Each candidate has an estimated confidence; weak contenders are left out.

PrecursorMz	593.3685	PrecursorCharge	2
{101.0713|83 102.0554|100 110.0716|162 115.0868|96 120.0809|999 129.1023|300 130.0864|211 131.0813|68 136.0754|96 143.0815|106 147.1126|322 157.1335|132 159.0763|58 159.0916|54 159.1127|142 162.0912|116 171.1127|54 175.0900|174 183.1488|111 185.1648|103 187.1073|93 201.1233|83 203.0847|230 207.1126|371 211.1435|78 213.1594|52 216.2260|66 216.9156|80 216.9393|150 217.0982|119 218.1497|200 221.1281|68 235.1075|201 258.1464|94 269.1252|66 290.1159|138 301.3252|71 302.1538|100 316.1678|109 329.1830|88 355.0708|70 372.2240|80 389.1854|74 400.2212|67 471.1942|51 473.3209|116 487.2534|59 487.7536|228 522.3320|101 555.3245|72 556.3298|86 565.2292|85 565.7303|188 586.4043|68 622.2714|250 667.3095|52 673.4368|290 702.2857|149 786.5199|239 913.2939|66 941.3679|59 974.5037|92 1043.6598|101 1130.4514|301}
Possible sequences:
- AASGLLSIGLRK, probability 0.99
PTMs: none | Formula: C52H96N16O15 | Backbone bonds with an ion: 6 of 11 | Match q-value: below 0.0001 | Protein match: Medium-chain acyl-CoA ligase ACSF2, mitochondrial (Acsf2, Q8VCW8) | Location: 112-123 | Species: Mus musculus | Order not fixed by the main ion series: S3-L5, G9-R11
Annotation:
  147.1126 y1
  473.3209 y4
  586.4043 y5
  673.4368 y6
  786.5199 y7
  1043.6598 y10
  522.3320 y10²⁺
  143.0815 b2
  400.2212 b5
  129.1023 y1-H2O
  130.0864 y1-NH3
  269.1252 b4-H2O
  115.0868 a2
  372.2240 a5
  258.1464 int. SGL
  329.1830 int. ASGL

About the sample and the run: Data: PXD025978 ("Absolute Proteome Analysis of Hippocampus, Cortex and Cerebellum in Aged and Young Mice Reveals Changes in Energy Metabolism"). The analysed material came from Mus musculus. Sample conditions: strain: C57BL/10J; extract: SDS lysate, MED FASP LysC and trypsin digest. Protease used: trypsin. Which instrument and fragmentation? Q Exactive HF and HCD.